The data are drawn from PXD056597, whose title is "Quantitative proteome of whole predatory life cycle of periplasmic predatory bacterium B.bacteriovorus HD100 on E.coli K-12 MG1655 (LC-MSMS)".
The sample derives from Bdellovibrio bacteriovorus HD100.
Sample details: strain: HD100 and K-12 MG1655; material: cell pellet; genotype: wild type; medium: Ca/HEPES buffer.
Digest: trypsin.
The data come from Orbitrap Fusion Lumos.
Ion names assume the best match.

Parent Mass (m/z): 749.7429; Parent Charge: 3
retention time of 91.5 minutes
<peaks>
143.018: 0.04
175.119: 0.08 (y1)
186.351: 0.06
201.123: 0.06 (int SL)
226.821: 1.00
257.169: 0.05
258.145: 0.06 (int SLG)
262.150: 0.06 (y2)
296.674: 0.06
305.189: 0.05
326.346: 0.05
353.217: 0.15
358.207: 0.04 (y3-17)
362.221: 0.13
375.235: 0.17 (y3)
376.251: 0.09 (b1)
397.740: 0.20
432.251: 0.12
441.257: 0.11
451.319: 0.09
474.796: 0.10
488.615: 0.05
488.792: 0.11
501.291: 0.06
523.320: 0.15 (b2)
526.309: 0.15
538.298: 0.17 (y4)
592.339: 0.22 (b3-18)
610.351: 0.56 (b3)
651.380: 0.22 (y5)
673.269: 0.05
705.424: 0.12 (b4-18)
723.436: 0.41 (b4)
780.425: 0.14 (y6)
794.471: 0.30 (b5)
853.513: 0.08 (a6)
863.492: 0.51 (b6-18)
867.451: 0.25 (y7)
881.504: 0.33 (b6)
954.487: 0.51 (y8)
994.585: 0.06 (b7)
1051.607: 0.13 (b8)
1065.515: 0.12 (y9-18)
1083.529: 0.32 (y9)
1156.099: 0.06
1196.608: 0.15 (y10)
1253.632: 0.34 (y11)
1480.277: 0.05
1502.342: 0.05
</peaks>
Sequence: (+304.21)-AFSLASLGLESSELYLSR [confident]
PTMs: a TMTpro tag on the N-terminus
Molecular formula: C95[13C]7H164N22[15N]2O32
Explained intensity: 67%
From protein: Hypothetical zinc metalloprotease (Bd3787, Q6MGY2)
Protein positions: 309-326
Taxon: Bdellovibrio bacteriovorus
Stretches of unproven order: none